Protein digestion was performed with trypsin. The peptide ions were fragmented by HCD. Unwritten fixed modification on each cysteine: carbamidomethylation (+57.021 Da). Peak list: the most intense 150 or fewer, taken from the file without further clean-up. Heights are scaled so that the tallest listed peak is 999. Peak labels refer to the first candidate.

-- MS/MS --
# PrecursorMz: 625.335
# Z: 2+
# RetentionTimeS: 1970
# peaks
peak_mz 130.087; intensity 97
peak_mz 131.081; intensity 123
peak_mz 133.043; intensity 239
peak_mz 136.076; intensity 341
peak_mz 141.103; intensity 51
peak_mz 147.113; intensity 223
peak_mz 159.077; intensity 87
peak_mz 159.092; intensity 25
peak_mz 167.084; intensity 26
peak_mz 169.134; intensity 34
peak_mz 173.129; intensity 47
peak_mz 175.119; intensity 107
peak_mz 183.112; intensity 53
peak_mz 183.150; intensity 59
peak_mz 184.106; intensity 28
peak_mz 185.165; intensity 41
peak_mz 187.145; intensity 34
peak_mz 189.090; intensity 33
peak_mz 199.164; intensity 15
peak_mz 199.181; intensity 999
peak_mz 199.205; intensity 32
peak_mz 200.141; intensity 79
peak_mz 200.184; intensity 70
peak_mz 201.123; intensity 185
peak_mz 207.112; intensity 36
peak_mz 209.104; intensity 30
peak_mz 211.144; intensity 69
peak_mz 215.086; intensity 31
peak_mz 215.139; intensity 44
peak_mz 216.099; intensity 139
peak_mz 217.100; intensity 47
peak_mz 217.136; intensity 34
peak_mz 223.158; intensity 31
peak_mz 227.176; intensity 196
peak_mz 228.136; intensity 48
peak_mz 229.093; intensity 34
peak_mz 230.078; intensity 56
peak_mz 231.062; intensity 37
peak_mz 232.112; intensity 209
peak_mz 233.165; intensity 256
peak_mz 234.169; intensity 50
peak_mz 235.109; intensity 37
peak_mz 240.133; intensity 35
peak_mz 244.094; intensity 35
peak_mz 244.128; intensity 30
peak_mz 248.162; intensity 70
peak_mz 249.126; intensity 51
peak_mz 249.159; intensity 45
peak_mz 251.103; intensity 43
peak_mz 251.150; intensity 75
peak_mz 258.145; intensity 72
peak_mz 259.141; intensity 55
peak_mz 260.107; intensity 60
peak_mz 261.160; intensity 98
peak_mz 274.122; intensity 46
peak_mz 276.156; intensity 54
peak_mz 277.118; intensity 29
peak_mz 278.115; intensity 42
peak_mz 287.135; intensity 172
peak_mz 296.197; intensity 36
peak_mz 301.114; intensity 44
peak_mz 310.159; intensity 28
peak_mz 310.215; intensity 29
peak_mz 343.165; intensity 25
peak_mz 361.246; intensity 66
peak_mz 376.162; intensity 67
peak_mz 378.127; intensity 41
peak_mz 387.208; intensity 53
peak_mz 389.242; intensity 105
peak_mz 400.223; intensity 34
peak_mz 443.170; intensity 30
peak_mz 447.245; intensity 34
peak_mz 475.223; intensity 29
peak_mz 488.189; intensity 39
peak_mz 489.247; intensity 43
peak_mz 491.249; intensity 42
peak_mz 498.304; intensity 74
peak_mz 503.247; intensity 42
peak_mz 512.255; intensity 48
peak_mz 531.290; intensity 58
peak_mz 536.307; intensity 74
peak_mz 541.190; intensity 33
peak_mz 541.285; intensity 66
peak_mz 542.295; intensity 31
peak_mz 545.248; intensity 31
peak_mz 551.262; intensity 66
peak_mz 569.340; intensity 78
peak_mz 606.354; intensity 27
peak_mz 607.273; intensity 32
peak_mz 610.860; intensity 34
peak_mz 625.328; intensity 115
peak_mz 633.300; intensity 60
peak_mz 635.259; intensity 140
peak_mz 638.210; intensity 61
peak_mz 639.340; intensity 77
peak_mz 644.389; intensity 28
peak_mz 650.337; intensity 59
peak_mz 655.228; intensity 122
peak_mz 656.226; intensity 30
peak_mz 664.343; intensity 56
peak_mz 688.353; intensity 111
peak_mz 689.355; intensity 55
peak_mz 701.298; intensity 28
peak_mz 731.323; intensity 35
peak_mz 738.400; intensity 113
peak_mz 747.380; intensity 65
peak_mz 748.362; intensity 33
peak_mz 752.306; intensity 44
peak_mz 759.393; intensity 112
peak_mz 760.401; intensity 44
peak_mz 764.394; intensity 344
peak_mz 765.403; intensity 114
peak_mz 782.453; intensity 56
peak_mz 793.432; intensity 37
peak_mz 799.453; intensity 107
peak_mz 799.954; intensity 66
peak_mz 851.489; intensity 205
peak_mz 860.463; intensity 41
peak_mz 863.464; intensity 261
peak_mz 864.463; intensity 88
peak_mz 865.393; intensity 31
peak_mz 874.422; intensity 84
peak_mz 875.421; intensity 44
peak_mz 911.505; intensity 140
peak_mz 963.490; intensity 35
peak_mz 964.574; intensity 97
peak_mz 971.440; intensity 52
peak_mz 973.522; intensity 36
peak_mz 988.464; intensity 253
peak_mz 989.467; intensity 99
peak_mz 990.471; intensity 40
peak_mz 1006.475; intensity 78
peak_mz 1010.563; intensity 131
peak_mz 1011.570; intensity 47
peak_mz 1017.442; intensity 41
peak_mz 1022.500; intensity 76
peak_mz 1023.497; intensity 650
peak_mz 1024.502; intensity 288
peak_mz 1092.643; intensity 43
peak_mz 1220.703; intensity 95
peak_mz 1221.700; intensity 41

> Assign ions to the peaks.
147.11 is y1 +K, 276.16 is y2 +E, 389.24 is y3 +L, 536.31 is y4 +F, 764.39 is y6 +NN, 863.46 is y7 +V, 1023.50 is y8 +C, 512.26 is y8 2+, 227.18 is b2 +LI, 387.21 is b3 +C, 130.09 is y1-NH3, 258.15 is y2-H2O, 1006.48 is y8-NH3, 503.25 is y8-H2O 2+, 199.18 is a2, 376.16 is internal-NNF, 489.25 is internal-NNFL, 133.04 is immonium C(cam), 200.18 is a2 M+1, 765.40 is y6 M+1, 864.46 is y7 M+1, 1024.50 is y8 M+1

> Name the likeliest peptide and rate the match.
LICVNNFLEK, probability 0.99

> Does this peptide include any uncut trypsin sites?
There are none.

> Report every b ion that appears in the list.
b2 and b3.

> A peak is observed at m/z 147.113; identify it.
The ion at m/z 147.113 is y1, corresponding to the last residue (K), charge 1+.